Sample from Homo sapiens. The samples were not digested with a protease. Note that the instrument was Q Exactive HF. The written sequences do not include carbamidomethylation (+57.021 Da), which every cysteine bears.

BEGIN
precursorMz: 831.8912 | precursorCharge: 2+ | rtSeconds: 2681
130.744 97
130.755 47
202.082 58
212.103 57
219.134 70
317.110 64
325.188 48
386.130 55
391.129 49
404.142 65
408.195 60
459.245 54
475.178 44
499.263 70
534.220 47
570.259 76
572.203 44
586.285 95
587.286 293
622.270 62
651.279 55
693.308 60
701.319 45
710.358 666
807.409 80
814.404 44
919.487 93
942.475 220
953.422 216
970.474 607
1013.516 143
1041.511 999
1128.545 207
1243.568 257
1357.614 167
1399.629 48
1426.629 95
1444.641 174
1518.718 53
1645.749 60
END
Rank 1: SGPRTPNPYASDNSSL (99%)
Chemical formula: C69H107N21O27
Calculated monoisotopic mass: 1661.7645 Da
Precursor error: +2.0 ppm
Backbone bonds with an ion: 10 of 15
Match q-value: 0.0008
From protein: Malectin (MLEC, Q14165)
Residues: 256-271
Neutral mass: 1661.768 Da
Order taken from the database: S1-G2, P3-T5, P6-N7, S15-L16
Assignments: 219.134 [y2]; 622.270 [y6]; 693.308 [y7]; 953.422 [y9]; 1518.718 [y14]; 499.263 [b5]; 710.358 [b7]; 807.409 [b8]; 970.474 [b9]; 1041.511 [b10]; 1128.545 [b11]; 1243.568 [b12]; 1357.614 [b13]; 1444.641 [b14]; 1426.629 [b14-H2O]; 942.475 [a9]; 1013.516 [a10]; 202.082 [int NS]; 212.103 [int PN]; 317.110 [int SDN]; 404.142 [int SDNS]; 534.220 [int PYASD]